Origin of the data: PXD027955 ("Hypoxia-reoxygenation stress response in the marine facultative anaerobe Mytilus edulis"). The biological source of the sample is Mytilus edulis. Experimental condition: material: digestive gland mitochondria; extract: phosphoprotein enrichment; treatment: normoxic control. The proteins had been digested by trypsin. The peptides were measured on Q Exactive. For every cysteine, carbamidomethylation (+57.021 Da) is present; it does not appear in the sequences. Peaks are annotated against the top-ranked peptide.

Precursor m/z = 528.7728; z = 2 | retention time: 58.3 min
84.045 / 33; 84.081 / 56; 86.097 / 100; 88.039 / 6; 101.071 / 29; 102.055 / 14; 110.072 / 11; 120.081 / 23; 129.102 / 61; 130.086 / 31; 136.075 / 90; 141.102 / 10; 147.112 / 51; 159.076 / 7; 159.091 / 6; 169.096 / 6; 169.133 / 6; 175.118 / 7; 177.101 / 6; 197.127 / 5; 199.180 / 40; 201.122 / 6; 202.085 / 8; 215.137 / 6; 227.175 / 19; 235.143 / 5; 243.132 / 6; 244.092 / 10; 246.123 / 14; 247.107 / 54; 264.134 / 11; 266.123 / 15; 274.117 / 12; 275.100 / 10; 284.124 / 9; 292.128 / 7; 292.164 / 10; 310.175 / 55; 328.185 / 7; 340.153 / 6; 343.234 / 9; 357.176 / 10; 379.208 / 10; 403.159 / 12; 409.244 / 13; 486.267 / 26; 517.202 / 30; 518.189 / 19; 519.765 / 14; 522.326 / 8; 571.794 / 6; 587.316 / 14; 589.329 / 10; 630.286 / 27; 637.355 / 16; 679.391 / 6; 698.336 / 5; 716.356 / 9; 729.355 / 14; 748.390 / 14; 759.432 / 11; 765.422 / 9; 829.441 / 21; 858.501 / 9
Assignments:
- y1, 147.112
- y2, 310.175
- y3, 409.244
- y4, 522.326
- y5, 637.355
- b2, 292.128
- y1-18, 129.102
- y1-17, 130.086
- y2-18, 292.164
- y6-17, 748.390
- b2-18, 274.117
- b2-17, 275.100
- b3-17, 403.159
- b4-18, 517.202
- b4-17, 518.189
- b5-18, 630.286
- b6-18, 729.355
- a1, 101.071
- a2, 264.134
- p-18(2+), 519.765
- internal-QD, 244.092
- internal-DLV, 328.185
- internal-QDL, 357.176
- imm(Q-17), 84.045
- imm(K-17), 84.081
- imm(L/I), 86.097
- imm(D), 88.039
- imm(Y), 136.075
Matches: {"QYQDLVYK": "very strong"}
Modified residues: none; Molecular formula: C49H73N11O15; Theoretical neutral mass: 1055.5288 Da; Error: +2.2 ppm; Backbone bonds with an ion: 6 of 7; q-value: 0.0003; Protein: SLK (MEDL_49682, A0A8S3U181); Neutral mass: 1055.531 Da